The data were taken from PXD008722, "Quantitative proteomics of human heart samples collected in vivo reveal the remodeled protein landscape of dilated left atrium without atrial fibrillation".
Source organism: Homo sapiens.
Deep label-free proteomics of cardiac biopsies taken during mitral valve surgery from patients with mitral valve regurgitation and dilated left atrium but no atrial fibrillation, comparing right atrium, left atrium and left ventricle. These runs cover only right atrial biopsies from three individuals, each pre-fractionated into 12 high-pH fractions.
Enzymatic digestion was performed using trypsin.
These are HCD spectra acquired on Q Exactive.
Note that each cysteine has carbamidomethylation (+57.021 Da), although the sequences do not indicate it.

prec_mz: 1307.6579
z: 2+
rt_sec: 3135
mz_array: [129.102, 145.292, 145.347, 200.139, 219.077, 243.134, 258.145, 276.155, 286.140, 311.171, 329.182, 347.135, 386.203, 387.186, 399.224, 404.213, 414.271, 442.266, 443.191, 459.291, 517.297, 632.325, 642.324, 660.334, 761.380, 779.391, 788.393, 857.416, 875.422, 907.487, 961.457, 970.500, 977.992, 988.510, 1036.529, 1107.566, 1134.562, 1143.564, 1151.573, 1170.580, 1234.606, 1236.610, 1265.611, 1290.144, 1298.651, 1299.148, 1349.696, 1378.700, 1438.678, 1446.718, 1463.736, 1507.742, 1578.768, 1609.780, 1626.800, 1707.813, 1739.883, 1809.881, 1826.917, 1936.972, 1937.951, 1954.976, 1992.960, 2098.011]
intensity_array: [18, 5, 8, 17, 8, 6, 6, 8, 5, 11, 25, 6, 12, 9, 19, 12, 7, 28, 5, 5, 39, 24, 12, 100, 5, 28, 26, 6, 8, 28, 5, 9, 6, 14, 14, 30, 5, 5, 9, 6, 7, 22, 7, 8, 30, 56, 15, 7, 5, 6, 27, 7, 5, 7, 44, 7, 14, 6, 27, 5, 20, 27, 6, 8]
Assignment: AKELW[+31.9898]QSIYNLEAEKFDLQEK
Reliability: 90%
Could also be: nothing close
Chemical formula: C118H180N28O39
Mass error: +1.9 ppm
Residues the ladder does not order: A1-K2
Identified fragments: y1-H2O = 129.102; b2 = 200.139; internal EL = 243.134; y2-H2O = 258.145; y2 = 276.155; b3-H2O = 311.171; b3 = 329.182; internal W[+31.9898]Q = 347.135; y3-H2O = 386.203; y3-NH3 = 387.186; y3 = 404.213; a4 = 414.271; b4 = 442.266; y4 = 517.297; y5 = 632.325; b5-H2O = 642.324; b5 = 660.334; y6-H2O = 761.380; y6 = 779.391; b6 = 788.393; b7-H2O = 857.416; b7 = 875.422; y7 = 907.487; b8-H2O = 970.500; y16(2+) = 977.992; b8 = 988.510; y8 = 1036.529; y9 = 1107.566; y18(2+) = 1143.564; b9 = 1151.573; b20(2+) = 1234.606; y10 = 1236.610; b10 = 1265.611; precursor-H2O(2+) = 1298.651; precursor-NH3(2+) = 1299.148; y11 = 1349.696; b11 = 1378.700; y12-NH3 = 1446.718; y12 = 1463.736; b12 = 1507.742; b13 = 1578.768; y13-NH3 = 1609.780; y13 = 1626.800; b14 = 1707.813; y14 = 1739.883; y15-NH3 = 1809.881; y15 = 1826.917; y16-H2O = 1936.972; y16-NH3 = 1937.951; y16 = 1954.976; b17 = 2098.011